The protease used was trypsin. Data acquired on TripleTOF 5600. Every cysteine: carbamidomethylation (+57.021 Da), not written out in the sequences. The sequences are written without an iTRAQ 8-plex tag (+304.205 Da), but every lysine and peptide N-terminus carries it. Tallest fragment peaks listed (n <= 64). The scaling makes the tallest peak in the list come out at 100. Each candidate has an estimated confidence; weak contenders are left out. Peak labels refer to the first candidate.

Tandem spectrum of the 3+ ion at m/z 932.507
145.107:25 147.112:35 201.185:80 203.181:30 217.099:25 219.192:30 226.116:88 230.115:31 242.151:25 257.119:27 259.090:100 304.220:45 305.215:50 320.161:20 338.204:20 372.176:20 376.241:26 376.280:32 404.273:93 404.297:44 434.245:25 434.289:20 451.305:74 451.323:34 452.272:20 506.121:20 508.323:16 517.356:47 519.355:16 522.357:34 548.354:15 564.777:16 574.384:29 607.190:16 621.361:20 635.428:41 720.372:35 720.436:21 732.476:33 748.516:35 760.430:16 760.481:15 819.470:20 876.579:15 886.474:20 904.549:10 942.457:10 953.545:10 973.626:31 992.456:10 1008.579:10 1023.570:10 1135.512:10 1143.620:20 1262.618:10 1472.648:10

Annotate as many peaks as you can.
mz,ion
451.323,y1 +K
522.357,y2 +A
635.428,y3 +L
748.516,y4 +I
876.579,y5 +Q
973.626,y6 +P
404.273,b1 +V
517.356,b2 +L
574.384,b3 +G
760.481,b4 +W
434.289,y1-NH3
376.280,a1

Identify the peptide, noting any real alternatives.
VLGWGSACDDDTQLPQILAK 99%

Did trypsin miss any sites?
Zero.

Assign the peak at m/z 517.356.
m/z 517.356 is b2: the first 2 residues (VL), charge 1+.

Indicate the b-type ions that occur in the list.
b1, b2, b3 and b4.